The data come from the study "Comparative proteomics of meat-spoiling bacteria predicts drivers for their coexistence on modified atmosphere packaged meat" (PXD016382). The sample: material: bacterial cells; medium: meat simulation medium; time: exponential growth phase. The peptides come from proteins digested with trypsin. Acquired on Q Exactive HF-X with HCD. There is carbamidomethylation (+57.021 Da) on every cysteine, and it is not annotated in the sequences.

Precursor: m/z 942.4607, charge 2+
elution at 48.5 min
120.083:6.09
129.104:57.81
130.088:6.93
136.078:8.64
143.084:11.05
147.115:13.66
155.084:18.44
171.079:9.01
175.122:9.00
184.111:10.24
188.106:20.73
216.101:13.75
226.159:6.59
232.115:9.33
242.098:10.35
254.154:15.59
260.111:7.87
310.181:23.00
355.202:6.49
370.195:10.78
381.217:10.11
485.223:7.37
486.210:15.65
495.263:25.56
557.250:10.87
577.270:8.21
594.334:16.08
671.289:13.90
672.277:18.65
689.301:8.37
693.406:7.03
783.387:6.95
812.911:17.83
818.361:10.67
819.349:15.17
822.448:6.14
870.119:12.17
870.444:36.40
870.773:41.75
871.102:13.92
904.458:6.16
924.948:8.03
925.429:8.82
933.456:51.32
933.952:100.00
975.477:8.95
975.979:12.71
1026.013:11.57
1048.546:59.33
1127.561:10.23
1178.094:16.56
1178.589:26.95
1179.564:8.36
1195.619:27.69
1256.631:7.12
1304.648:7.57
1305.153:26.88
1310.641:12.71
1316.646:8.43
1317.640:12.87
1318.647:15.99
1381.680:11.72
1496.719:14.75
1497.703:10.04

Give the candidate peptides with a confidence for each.
QMKDADFPEEVVNAYK
Confidence: 0.99

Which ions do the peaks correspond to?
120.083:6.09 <imm F>
129.104:57.81 <y1-H2O>
130.088:6.93 <y1-NH3>
136.078:8.64 <imm Y>
143.084:11.05 <?>
147.115:13.66 <y1>
155.084:18.44 <?>
171.079:9.01 <?>
175.122:9.00 <?>
184.111:10.24 <?>
188.106:20.73 <?>
216.101:13.75 <?>
226.159:6.59 <?>
232.115:9.33 <a2>
242.098:10.35 <b2-H2O>
254.154:15.59 <?>
260.111:7.87 <b2>
310.181:23.00 <y2>
355.202:6.49 <?>
370.195:10.78 <b3-H2O>
381.217:10.11 <y3>
485.223:7.37 <b4-H2O>
486.210:15.65 <b4-NH3>
495.263:25.56 <y4>
557.250:10.87 <b5-NH3>
577.270:8.21 <?>
594.334:16.08 <y5>
671.289:13.90 <b6-H2O>
672.277:18.65 <b6-NH3>
689.301:8.37 <b6>
693.406:7.03 <y6>
783.387:6.95 <?>
812.911:17.83 <y14 2+>
818.361:10.67 <b7-H2O>
819.349:15.17 <b7-NH3>
822.448:6.14 <y7>
870.119:12.17 <?>
870.444:36.40 <?>
870.773:41.75 <?>
871.102:13.92 <?>
904.458:6.16 <?>
924.948:8.03 <?>
925.429:8.82 <?>
933.456:51.32 <precursor-H2O 2+>
933.952:100.00 <precursor-NH3 2+>
975.477:8.95 <?>
975.979:12.71 <?>
1026.013:11.57 <?>
1048.546:59.33 <y9>
1127.561:10.23 <?>
1178.094:16.56 <?>
1178.589:26.95 <y10-NH3>
1179.564:8.36 <?>
1195.619:27.69 <y10>
1256.631:7.12 <?>
1304.648:7.57 <?>
1305.153:26.88 <?>
1310.641:12.71 <y11>
1316.646:8.43 <?>
1317.640:12.87 <?>
1318.647:15.99 <?>
1381.680:11.72 <y12>
1496.719:14.75 <y13>
1497.703:10.04 <?>